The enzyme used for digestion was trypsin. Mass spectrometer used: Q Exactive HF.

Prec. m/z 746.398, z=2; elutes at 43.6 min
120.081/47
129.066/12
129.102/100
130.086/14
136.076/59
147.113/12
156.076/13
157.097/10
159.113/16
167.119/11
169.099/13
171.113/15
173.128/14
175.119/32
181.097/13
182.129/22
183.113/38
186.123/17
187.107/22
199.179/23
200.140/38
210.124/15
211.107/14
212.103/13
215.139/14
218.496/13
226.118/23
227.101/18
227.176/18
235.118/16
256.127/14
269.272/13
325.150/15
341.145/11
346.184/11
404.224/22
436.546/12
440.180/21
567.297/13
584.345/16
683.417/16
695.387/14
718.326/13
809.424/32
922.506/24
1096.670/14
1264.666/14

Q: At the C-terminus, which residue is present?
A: A, that is, alanine.

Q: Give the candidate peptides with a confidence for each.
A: QVNDLINKYGTRA - 0.99

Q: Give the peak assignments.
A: 404.224 = y4 | 567.297 = y5 | 695.387 = y6 | 809.424 = y7 | 922.506 = y8 | 1264.666 = y11 | 210.124 = b2-H2O | 211.107 = b2-NH3 | 325.150 = b3-NH3 | 440.180 = b4-NH3 | 200.140 = a2 | 136.076 = Y immonium

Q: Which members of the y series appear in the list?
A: y4, y5, y6, y7, y8 and y11.